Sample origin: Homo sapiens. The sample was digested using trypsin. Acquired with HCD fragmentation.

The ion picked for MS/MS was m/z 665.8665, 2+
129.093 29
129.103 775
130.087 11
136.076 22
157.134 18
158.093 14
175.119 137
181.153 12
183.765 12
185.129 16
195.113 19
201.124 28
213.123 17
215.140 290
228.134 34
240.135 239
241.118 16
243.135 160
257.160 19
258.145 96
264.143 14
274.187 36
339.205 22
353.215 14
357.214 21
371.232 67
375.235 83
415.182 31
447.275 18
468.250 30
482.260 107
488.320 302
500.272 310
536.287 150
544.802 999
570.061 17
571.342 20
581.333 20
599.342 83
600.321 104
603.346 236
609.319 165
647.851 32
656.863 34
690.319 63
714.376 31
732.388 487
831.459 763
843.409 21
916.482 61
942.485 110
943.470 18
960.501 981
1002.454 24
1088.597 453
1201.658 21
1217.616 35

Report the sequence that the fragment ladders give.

The precursor's neutral mass is 1329.718 Da, given m/z 665.8665 and charge 2+.

The y series is read from the C-terminus and starts from water plus a proton (19.018):
y1 175.119: +156.101 = R
y2 274.187: +99.068 = V
y3 375.235: +101.048 = T
y4 488.320: +113.085 = L/I
y5 603.346: +115.026 = D
y6 732.388: +129.042 = tentatively E
y7 831.459: +99.071 = V
y8 960.501: +129.042 = E
y9 1088.597: +128.096 = K
Remainder from the last y ion to MH+: 242.13 = tentatively E + L/I, or K + N, order unknown

Start at 1.007 (a proton) and follow the b series from the N-terminus:
b2 243.135: +242.128 = tentatively E + L/I, or K + N, order unknown
b3 371.232: +128.097 = K
b4 500.272: +129.040 = E
b5 599.342: +99.070 = V
b7 843.409: +244.067 = tentatively D + E, order unknown

Together the steps give <gap 242.128>KEV<gap 129.042>DLTVR, with each open stretch written as its mass. L stands for leucine or isoleucine, which have the same mass.

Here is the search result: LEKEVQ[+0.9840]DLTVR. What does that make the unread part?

242.128 = LE (calculated 242.127)
129.042 = Q[+0.9840] (calculated 129.043)
Total: 1329.714 Da calculated, 1329.718 Da from the precursor.

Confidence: near certain, 99%
Fragment assignments: 158.09 is y1-NH3, 175.12 is y1, 201.12 is internal-TV, 215.14 is a2, 240.14 is internal-EK-H2O, 243.14 is b2, 257.16 is y2-NH3, 258.15 is internal-EK, 274.19 is y2, 339.21 is internal-KEV-H2O, 353.22 is b3-H2O, 357.21 is internal-KEV, 371.23 is b3, 375.24 is y3, 482.26 is b4-H2O, 488.32 is y4, 500.27 is b4, 536.29 is y9-NH3++, 544.80 is y9++, 571.34 is a5, 581.33 is b5-H2O, 599.34 is b5, 600.32 is y10-H2O++, 603.35 is y5, 609.32 is y10++, 656.86 is parent-H2O++, 714.38 is y6-H2O, 732.39 is y6, 831.46 is y7, 843.41 is b7, 942.49 is y8-H2O, 943.47 is y8-NH3, 960.50 is y8, 1088.60 is y9